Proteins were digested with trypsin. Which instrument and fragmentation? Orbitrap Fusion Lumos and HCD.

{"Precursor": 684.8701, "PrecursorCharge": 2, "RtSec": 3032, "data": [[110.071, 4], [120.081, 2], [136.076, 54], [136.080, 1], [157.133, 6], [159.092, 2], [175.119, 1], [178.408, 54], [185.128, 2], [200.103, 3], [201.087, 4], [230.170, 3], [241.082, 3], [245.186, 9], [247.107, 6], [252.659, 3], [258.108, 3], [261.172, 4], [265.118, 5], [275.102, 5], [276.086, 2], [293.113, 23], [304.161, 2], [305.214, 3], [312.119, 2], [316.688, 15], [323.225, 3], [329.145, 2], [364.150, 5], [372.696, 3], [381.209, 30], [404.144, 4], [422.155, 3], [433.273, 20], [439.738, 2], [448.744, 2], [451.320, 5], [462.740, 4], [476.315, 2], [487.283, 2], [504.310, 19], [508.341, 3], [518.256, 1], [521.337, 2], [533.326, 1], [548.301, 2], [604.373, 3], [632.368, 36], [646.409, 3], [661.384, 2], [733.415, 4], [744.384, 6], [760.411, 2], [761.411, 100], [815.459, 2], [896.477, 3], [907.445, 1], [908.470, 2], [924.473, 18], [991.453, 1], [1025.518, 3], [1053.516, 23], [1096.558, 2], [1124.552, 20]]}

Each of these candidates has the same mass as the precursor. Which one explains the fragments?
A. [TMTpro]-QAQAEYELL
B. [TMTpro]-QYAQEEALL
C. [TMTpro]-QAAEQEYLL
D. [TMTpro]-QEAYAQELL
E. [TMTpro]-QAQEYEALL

Select E ([TMTpro]-QAQEYEALL). Count the b and y ions that match: 5 for A, 5 for B, 4 for C, 3 for D and 8 for E.

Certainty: 99%
Annotated peaks:
  136.076 immonium Y
  157.133 int. AL-28
  185.128 int. AL
  200.103 int. AQ
  201.087 int. EA
  245.186 y_2
  258.108 int. QE
  265.118 int. EY-28
  275.102 int. EY-18
  293.113 int. EY
  305.214 tag ion
  329.145 int. AQE
  364.150 int. YEA
  404.144 int. EYE-18
  422.155 int. EYE
  433.273 b_1
  476.315 a_2
  487.283 b_2-17
  504.310 b_2
  604.373 a_3
  632.368 b_3
  733.415 a_4
  744.384 b_4-17
  761.411 b_4
  896.477 a_5
  907.445 b_5-17
  924.473 b_5
  1025.518 a_6
  1053.516 b_6
  1096.558 a_7
  1124.552 b_7